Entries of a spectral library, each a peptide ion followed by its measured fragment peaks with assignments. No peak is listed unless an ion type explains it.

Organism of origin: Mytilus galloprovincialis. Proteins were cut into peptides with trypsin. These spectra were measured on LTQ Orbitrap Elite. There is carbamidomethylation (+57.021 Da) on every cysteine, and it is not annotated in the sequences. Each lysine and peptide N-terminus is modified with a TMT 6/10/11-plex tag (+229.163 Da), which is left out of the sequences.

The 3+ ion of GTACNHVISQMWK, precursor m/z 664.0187
110.071 = 81 <immonium H>
230.170 = 33 <cleaved tag>
376.278 = 19 <y1>
459.278 = 17 <b3>
562.357 = 25 <y2>
591.312 = 8 <a4>
619.307 = 15 <b4>
693.397 = 8 <y3>
705.355 = 19 <a5>
733.351 = 100 <b5>
908.484 = 16 <y5>
1021.568 = 18 <y6>
Confidence: 99%